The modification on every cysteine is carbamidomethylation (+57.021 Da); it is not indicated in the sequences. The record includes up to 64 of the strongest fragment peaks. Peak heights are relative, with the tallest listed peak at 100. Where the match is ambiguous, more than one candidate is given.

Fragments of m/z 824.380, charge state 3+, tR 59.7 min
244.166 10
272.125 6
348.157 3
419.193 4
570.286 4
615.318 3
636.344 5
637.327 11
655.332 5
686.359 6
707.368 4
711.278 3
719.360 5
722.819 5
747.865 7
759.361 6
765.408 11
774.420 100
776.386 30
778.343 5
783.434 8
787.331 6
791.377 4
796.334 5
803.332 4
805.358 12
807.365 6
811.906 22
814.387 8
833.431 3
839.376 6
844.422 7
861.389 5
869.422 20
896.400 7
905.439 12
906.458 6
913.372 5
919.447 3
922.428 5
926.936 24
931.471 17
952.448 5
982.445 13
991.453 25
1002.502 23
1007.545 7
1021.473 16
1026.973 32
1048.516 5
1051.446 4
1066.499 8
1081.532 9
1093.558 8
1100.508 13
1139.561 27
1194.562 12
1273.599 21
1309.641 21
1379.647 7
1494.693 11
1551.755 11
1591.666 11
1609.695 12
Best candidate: AAEFAEDDAGGGAGLHASHASSAFPK
Estimated confidence: firm
Modifications: none
Cleavages seen: 17 of 25
Observed mass: 2470.118 Da
Order not shown by the fragments: A1-E3, G12-A13, G14-L15, S21-F24, P25-K26
Peaks accounted for:
244.166 y2
636.344 y6
707.368 y7
844.422 y8
931.471 y9
1002.502 y10
1139.561 y11
570.286 y11^2
655.332 y13^2
719.360 y15^2
747.865 y16^2
1551.755 y17
776.386 y17^2
811.906 y18^2
869.422 y19^2
926.936 y20^2
991.453 y21^2
1026.973 y22^2
1100.508 y23^2
272.125 b3
419.193 b4
982.445 y21-18^2
1609.695 b18-18
805.358 b18-18^2
348.157 int(AEF)

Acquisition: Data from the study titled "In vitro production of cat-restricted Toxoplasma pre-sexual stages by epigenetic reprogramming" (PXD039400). Organisms in this study: Homo sapiens and Toxoplasma gondii RH. Recorded for this sample: strain: RH AP2XII-1 mAID / AP2XI-2 mAID; material: infected human foreskin fibroblast cells; genotype: AP2XII-1 and AP2XI-2 conditional double knockdown (auxin-inducible degron); treatment: indole-3-acetic acid (AP2 depletion); time: 48 h; medium: DMEM with 10% fetal bovine serum. Digestion: trypsin. Analysis was carried out on Q Exactive HF.